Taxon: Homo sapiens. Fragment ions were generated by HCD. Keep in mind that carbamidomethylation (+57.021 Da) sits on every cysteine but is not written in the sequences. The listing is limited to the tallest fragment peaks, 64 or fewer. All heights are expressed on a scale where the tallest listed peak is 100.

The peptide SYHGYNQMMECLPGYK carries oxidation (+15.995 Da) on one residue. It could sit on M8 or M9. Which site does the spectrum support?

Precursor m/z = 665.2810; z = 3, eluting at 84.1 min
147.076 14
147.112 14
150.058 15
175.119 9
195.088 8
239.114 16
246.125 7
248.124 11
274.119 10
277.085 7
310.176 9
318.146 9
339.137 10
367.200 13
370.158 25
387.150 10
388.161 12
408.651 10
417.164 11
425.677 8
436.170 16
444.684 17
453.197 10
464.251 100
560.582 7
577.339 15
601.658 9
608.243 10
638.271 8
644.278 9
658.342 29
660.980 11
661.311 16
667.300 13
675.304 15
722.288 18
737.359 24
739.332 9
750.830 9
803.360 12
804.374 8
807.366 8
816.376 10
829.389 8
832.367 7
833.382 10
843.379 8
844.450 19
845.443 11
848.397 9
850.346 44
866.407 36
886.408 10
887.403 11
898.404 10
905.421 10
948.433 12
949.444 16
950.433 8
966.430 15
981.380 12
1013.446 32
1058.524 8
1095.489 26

It sits on M9: SYHGYNQMM[Oxidation]ECLPGYK. The assignment to M9 agrees with b8 at 981.380 and y8 at 1013.446, while the assignment to M8 does not.

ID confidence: firm, 98%
Assigned peaks: 147.076 y2-NH3++, 147.112 y1, 195.088 HG internal, 277.085 M[Oxidation]E internal, 310.176 y2, 318.146 PGY internal, 367.200 y3, 388.161 b3, 417.164 b7-NH3++, 425.677 b7++, 464.251 y4, 577.339 y5, 608.243 b5, 722.288 b6, 737.359 y6, 848.397 y7-H2O, 850.346 b7, 866.407 y7, 949.444 y8-CH4SO, 981.380 b8, 1013.446 y8